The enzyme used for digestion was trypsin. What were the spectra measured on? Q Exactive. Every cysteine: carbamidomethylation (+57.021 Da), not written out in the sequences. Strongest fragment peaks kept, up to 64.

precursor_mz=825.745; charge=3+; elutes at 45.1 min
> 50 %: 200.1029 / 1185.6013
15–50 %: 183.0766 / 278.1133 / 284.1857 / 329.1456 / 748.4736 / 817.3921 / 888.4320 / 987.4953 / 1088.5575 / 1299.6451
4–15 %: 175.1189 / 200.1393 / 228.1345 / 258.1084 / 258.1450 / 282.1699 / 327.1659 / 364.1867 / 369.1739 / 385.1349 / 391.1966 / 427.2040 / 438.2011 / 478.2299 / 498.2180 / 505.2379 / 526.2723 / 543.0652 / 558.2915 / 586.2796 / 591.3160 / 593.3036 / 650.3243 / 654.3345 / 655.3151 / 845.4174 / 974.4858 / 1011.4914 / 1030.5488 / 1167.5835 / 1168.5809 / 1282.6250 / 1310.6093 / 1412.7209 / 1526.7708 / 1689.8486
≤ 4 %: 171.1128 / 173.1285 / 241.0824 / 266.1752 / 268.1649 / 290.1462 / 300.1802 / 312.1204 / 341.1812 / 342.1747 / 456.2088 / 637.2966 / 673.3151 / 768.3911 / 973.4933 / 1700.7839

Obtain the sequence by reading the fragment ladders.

Precursor at m/z 825.745 and 3+, hence neutral mass 2474.213 Da.

Beginning at water plus a proton (19.018), read the y ions from the C-terminus:
y1 175.1189: +156.1011 = R
y2 290.1462: +115.0273 = D
y3 427.2040: +137.0578 = H
y4 526.2723: +99.0683 = V
y5 654.3345: +128.0622 = Q
y6 817.3921: +163.0576 = Y
y7 888.4320: +71.0399 = A
y8 987.4953: +99.0633 = V
y9 1088.5575: +101.0622 = T
y10 1185.6013: +97.0438 = P
y11 1299.6451: +114.0438 = N
y12 1412.7209: +113.0758 = L/I
y13 1526.7708: +114.0499 = N
y14 1689.8486: +163.0778 = Y
Last y ion to whole peptide (MH+): 785.37 = an unassigned stretch

Reading the b ions from the N-terminus, with a proton (1.007) as the start:
b2 200.1029: +199.0956 = a mass that would fit A + Q
b3 329.1456: +129.0427 = E
b 586.2796: +257.1340 = a mass that would fit A + W, or E + K, or R + T
b 673.3151: +87.0355 = S

b 673.3151 plus y 1689.8486 differs from the neutral mass plus two protons by 113.06 = L/I

These singly charged ions give only part of the sequence: <199.0956>E<257.1340>SLYNLNPTVAYQVHDR. Mass does not tell L from I, so L stands for either.

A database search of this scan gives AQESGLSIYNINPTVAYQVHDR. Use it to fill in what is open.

199.0956 = AQ (calculated 199.096)
257.1340 = SGL (calculated 257.138)
Its calculated mass is 2474.219 Da, and the precursor gives 2474.213.

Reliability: firm
Identified fragments: 175.12 (y1); 290.15 (y2); 427.20 (y3); 526.27 (y4); 654.33 (y5); 817.39 (y6); 888.43 (y7); 987.50 (y8); 1088.56 (y9); 1185.60 (y10); 593.30 (y10^2); 1299.65 (y11); 650.32 (y11^2); 1412.72 (y12); 1526.77 (y13); 1689.85 (y14); 845.42 (y14^2); 200.10 (b2); 329.15 (b3); 586.28 (b6); 673.32 (b7); 1167.58 (y10-H2O); 1168.58 (y10-NH3); 1282.63 (y11-NH3); 183.08 (b2-NH3); 312.12 (b3-NH3); 768.39 (b8-H2O); 558.29 (a6); 171.11 (int. GL); 200.14 (int. NI-CO); 228.13 (int. NI); 258.11 (int. QE); 258.15 (int. SGL); 278.11 (int. YN); 342.17 (int. NIN); 364.19 (int. SIY); 391.20 (int. IYN); 478.23 (int. SIYN); 505.24 (int. YNIN)